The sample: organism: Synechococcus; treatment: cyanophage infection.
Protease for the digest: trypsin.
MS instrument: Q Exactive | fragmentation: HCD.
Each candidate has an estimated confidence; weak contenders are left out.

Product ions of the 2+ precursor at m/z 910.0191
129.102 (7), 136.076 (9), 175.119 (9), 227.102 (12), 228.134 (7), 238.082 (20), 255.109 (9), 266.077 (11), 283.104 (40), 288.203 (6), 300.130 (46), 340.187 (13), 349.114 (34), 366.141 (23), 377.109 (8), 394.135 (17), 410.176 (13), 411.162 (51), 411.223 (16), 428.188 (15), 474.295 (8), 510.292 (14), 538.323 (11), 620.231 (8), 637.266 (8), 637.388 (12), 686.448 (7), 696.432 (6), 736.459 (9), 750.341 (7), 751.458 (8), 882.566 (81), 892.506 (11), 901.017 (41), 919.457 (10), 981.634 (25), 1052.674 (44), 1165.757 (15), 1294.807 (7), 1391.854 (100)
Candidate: [Carbamidomethyl]-QNQPEIAVPVLVEVVK
Chance of being right: 30%
Close rivals: n/a
Peak labels: 129.102 = y(1)-18, 227.102 = PE internal, 283.104 = b(2)-17, 300.130 = b(2), 340.187 = PEI internal, 410.176 = b(3)-18, 411.162 = b(3)-17, 411.223 = PEIA internal, 428.188 = b(3), 474.295 = y(4), 510.292 = PEIAV internal, 538.323 = PVLVE internal, 637.266 = b(5)-17, 686.448 = y(6), 696.432 = y(13)(2+), 750.341 = b(6)-17, 751.458 = y(14)-18(2+), 882.566 = y(8), 901.017 = parent-18(2+), 919.457 = b(8)-18, 981.634 = y(9), 1052.674 = y(10), 1165.757 = y(11), 1294.807 = y(12), 1391.854 = y(13)